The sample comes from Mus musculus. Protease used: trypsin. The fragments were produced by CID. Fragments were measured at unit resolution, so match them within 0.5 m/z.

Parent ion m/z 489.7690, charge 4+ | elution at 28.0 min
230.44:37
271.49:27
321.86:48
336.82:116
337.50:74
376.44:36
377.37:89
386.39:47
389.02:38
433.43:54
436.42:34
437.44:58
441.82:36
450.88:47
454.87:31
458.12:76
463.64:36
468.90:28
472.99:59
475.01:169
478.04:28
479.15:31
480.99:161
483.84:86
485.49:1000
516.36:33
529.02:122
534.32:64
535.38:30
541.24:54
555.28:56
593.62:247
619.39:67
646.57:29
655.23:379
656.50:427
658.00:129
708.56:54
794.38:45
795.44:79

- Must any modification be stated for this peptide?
  Yes. To report: a TMT 6/10/11-plex tag on the N-terminus and a TMT 6/10/11-plex tag on K14.

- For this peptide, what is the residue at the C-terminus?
  K (lysine).

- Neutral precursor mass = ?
  It is 1955.047 Da, since (m/z − 1.00728) × 4 gives that value.

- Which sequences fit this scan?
  (tmt)-SSHTEEGVRPGVDK(tmt) (98%)

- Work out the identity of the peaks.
  593.62: y_9++
658.00: y_10++
708.56: y_11++
541.24: b_3
655.23: b_10++
377.37: b_5-H2O++
529.02: y_8++ or b_8++
485.49: precursor-H2O++++

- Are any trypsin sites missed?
  No, none.

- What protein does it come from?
  Microtubule-associated protein 9 (Map9, Q3TRR0), residues 187 to 200.

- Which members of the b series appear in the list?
  b3 and b10.